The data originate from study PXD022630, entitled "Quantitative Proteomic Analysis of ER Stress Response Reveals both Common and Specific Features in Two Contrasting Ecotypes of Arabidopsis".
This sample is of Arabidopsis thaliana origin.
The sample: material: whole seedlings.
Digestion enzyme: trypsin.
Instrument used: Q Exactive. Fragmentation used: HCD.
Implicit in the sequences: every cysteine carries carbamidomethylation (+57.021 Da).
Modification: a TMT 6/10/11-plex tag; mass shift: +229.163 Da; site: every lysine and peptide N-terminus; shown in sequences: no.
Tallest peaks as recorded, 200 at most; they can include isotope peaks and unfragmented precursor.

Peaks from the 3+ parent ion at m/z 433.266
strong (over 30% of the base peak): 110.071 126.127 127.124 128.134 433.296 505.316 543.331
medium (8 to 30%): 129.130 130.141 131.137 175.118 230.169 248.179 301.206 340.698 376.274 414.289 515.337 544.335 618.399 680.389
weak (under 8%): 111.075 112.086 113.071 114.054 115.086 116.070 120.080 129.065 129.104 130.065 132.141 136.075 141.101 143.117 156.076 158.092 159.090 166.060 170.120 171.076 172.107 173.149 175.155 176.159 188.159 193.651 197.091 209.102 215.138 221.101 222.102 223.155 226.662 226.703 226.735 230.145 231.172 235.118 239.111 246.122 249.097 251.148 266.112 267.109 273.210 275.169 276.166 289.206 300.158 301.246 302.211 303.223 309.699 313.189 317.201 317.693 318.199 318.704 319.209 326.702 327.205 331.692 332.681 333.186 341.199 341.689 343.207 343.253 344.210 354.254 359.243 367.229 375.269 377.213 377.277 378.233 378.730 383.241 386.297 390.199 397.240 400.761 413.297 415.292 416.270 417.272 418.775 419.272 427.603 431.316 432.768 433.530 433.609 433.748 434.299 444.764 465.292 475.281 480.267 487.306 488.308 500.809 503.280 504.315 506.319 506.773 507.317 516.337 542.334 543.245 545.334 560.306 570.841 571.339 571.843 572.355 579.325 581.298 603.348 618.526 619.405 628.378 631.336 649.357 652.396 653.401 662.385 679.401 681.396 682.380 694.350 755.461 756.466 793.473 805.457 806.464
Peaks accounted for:
ion	m/z
y1 +K	376.274
y2 +E	505.316
y3 +L	618.399
y4 +H	755.461
y4(2+)	378.233
b1 +A	301.206
b2 +I	414.289
b3 +E	543.331
b4 +H	680.389
b4(2+)	340.698
b5 +L	793.473
b5(2+)	397.240
y2-H2O	487.306
b4-H2O	662.385
b4-H2O(2+)	331.692
a1	273.210
a2	386.297
a3	515.337
a4	652.396
internal HL-CO	223.155
internal EH-CO	239.111
internal EH-H2O	249.097
internal HL	251.148
internal EH	267.109
H immonium	110.071
whole tag	230.169
reporter	126.127
reporter	127.124
reporter	128.134
reporter	129.130
reporter	130.141
reporter	131.137
H immonium 13C	111.075
reporter 13C	132.141
whole tag 13C	231.172
b1 13C	302.211
b4(2+) 13C	341.199
y1 13C	377.277
y4(2+) 13C	378.730
b2 13C	415.292
y2-H2O 13C	488.308
y2 13C	506.319
y2 13C2	507.317
a3 13C	516.337
b3 13C	544.335
b3 13C2	545.334
y3 13C	619.405
a4 13C	653.401
b4 13C	681.396
y4 13C	756.466
Top hit: AIEHLEK (50%); else ALEHLEK (50%)
Mass alone cannot separate the I and L versions.